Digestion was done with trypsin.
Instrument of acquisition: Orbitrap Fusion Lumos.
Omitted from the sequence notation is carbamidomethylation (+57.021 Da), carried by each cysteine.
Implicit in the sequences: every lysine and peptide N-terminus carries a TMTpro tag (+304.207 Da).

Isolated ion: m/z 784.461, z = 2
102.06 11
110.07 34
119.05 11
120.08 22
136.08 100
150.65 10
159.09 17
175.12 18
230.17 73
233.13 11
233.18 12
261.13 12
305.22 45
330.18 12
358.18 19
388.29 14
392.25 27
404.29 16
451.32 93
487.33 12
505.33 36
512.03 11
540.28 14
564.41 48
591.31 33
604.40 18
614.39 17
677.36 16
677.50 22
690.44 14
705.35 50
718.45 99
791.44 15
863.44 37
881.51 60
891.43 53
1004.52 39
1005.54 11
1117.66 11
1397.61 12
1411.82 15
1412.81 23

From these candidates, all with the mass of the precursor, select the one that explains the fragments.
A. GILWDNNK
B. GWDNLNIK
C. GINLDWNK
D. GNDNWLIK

The answer is D, GNDNWLIK. The number of matched b and y ions is 1 for A, 3 for B, 1 for C and 7 for D.

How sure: confident
Fragment ions: imm(W) (159.09); tag ion (305.22); y1 (451.32); y2 (564.41); b3 (591.31); y3 (677.50); b4 (705.35); a5 (863.44); b5 (891.43); b6 (1004.52)